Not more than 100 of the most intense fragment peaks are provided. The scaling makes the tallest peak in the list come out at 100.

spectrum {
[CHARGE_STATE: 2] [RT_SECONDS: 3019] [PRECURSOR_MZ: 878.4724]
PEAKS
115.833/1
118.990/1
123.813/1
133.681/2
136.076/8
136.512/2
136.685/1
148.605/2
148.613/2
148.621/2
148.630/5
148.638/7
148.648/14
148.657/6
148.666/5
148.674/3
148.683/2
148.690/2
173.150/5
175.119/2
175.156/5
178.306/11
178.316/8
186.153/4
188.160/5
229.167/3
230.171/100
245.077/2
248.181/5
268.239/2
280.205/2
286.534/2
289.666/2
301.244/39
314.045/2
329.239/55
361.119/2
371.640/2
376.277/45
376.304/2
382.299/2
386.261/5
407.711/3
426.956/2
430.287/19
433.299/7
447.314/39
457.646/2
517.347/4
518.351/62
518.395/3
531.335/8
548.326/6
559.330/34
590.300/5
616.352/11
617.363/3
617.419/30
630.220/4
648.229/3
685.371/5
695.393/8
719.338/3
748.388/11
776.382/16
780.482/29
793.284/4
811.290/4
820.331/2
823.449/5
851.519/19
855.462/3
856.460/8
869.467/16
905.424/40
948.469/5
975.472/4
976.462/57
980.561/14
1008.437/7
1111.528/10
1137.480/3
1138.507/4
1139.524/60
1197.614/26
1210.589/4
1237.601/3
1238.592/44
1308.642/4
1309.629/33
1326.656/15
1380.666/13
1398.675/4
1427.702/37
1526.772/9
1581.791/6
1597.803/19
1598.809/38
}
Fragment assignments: y1 +K[+229.1629] at 376.277, y2 +A at 447.314, y3 +A at 518.351, y4 +V at 617.419, y5 +Y at 780.482, y6 +A at 851.519, y7 +E at 980.561, y9 +GC[+57.0215] at 1197.614, y10 +E at 1326.656, y11 +T at 1427.702, b1 +[+229.1629]-V at 329.239, b2 +T at 430.287, b3 +E at 559.330, b4 +G at 616.352, b5 +C[+57.0215] at 776.382, b6 +E at 905.424, b7 +A at 976.462, b8 +Y at 1139.524, b9 +V at 1238.592, b10 +A at 1309.629, b11 +A at 1380.666, y9-18^2 at 590.300, y10-18 at 1308.642, a1 at 301.244, a3 at 531.335, a5 at 748.388, a7 at 948.469, a8 at 1111.528, precursor-18^2 at 869.467, int C[+57.0215]EA at 361.119, Y immonium at 136.076, intact tag at 230.171
What it could be:
#1 [+229.1629]-VTEGC[+57.0215]EAYVAAK[+229.1629]	99%
Monoisotopic mass: 1754.9279 Da
Precursor error: +1.4 ppm
Intensity explained: 75%
Bond coverage: 11 of 11
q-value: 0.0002
Precursor neutral mass: 1754.930 Da
Residues whose order the peaks leave open: none

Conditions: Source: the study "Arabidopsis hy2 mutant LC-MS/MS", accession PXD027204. Sample organism: Arabidopsis thaliana. The sample: strain: Col-4; material: seedlings; genotype: wild type; medium: half-strength Murashige and Skoog, 1% sucrose, agar; fraction: 5. Digestion enzyme: trypsin. Acquisition: HCD on Orbitrap Fusion Lumos.